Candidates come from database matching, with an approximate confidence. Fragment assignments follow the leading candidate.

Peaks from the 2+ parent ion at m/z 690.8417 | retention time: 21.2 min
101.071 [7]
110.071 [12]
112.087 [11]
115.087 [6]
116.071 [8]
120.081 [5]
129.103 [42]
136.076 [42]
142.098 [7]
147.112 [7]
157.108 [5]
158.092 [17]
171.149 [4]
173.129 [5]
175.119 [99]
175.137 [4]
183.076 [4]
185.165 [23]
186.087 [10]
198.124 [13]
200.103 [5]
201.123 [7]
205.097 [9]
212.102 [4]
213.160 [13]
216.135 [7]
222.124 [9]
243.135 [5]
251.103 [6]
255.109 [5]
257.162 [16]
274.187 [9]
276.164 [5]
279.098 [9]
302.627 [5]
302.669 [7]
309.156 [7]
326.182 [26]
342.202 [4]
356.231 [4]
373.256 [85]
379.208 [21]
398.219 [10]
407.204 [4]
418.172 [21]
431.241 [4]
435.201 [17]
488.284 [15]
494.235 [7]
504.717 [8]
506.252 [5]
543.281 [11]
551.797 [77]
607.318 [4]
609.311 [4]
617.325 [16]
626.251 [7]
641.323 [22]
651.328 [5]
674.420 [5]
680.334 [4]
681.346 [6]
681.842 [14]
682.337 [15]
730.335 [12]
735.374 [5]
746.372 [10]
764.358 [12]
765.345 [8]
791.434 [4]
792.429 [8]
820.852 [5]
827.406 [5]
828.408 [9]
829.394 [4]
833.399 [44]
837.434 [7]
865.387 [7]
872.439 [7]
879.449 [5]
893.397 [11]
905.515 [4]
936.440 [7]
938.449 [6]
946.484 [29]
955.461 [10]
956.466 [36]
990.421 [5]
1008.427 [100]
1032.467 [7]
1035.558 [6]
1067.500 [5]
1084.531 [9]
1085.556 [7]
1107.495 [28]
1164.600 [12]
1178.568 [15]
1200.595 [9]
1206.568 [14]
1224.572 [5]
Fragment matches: 175.119 [y1 +R] | 274.187 [y2 +V] | 373.256 [y3 +V] | 488.284 [y4 +D] | 617.325 [y5 +E] | 746.372 [y6 +E] | 833.399 [y7 +S] | 946.484 [y8 +I] | 551.797 [y9^2+ +R] | 609.311 [y10^2+ +D] | 279.098 [b2 +YD] | 435.201 [b3 +R] | 764.358 [b6 +ISE] | 893.397 [b7 +E] | 1008.427 [b8 +D] | 504.717 [b8^2+] | 1107.495 [b9 +V] | 1206.568 [b10 +V] | 157.108 [y1-18] | 158.092 [y1-17] | 257.162 [y2-17] | 356.231 [y3-17] | 1085.556 [y9-17] | 543.281 [y9-17^2+] | 1200.595 [y10-17] | 418.172 [b3-17] | 309.156 [b5-18^2+] | 990.421 [b8-18] | 251.103 [a2] | 407.204 [a3] | 1178.568 [a10] | 681.842 [parent-18^2+] | 173.129 [IS-28 internal] | 201.123 [IS internal] | 112.087 [imm(R-17)] | 136.076 [imm(Y)]
Assignment: YDRISEEDVVR
Posterior probability: 99%
Mods: none
Calculated mass: 1379.6681 Da
Matched intensity: 58%
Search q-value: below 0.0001
Taxon: Echinococcus multilocularis
Measured neutral mass: 1379.669 Da
Order not fixed by the main ion series: none

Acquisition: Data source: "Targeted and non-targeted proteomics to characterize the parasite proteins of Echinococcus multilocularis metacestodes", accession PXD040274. Species of origin: Echinococcus multilocularis. The digesting enzyme was trypsin. The experiment used HCD for fragmentation.